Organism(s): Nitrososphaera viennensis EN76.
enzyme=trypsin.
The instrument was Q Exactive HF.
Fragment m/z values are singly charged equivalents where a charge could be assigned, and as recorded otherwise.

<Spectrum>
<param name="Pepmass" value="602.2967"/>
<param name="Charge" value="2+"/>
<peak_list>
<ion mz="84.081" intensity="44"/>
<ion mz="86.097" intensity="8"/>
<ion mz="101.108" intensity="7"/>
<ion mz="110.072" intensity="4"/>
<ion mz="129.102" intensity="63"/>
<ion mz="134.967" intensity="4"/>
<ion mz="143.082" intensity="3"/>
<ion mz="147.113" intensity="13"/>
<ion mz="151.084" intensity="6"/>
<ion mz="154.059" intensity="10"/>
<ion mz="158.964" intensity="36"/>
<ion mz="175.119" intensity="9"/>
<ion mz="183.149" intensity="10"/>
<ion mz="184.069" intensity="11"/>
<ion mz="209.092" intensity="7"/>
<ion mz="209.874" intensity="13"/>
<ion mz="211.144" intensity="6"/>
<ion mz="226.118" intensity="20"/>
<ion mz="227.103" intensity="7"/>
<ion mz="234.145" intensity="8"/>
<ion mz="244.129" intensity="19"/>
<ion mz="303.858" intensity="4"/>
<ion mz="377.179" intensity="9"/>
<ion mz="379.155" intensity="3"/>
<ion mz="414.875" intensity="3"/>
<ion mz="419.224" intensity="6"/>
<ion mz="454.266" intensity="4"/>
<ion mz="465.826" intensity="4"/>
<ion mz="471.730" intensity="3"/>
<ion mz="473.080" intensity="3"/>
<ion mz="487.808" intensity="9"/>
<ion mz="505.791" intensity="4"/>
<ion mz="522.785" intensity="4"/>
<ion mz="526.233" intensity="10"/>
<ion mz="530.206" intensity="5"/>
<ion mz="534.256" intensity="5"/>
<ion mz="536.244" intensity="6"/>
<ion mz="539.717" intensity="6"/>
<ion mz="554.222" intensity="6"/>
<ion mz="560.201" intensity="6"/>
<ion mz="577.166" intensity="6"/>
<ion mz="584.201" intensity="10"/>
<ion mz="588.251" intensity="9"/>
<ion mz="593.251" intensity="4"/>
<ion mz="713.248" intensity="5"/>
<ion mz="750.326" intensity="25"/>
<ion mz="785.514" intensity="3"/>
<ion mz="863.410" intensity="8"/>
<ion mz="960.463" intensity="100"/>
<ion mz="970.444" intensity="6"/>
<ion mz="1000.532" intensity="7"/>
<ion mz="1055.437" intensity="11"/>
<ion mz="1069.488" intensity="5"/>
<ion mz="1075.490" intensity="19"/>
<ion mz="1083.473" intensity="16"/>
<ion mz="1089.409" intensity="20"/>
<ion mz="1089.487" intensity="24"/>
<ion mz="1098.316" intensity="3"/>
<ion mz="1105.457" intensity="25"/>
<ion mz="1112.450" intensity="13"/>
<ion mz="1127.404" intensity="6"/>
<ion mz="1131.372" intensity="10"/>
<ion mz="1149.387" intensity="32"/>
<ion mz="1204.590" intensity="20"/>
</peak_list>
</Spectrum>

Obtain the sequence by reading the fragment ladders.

For the precursor at m/z 602.2967 in charge state 2+, the neutral mass is 1202.579 Da.

Starting from water plus a proton (19.018), the y series reads from the C-terminus:
y1 147.113: +128.095 = K
y2 234.145: +87.032 = S
y4 419.224: +185.079 = a gap consistent with A + N, or G + Q
y5 534.256: +115.032 = D
y7 750.326: +216.070 = a gap consistent with D + T, or E + S
y8 863.410: +113.084 = L/I
y9 960.463: +97.053 = P
y10 1075.490: +115.027 = D
Beyond the last y ion, up to the whole peptide (MH+): 128.10 = K

With a proton (1.007) as the starting point, the b ladder from the N-terminus reads:
b2 244.129: +243.122 = a gap consistent with D + K, or R + S
b4 454.266: +210.137 = a gap consistent with L/I + P
b? 970.444: +516.178 = residues not identified by this step
End of the b ladder to MH+ - H2O: 215.13 = a gap consistent with K + S

Sequence with mass gaps: KDPL{216.070}D{185.079}SK. Any L could be I.

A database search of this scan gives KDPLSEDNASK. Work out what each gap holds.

SE weighs 216.075, for the gap of 216.070.
NA weighs 185.080, for the gap of 185.079.
Its calculated mass is 1202.578 Da, and the precursor gives 1202.579.

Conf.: high, 99%
Peak annotations:
mz,ion
960.463,y(9)
129.102,y(1)-H2O
84.081,immonium K-NH3
750.326,y(7)
226.118,b(2)-H2O
1075.490,y(10)
244.129,b(2)
147.113,y(1)
234.145,y(2)
86.097,immonium L/I
863.410,y(8)
227.103,b(2)-NH3
101.108,a(1)
419.224,y(4)
970.444,b(9)
534.256,y(5)
454.266,b(4)
471.730,y(9)-H2O^2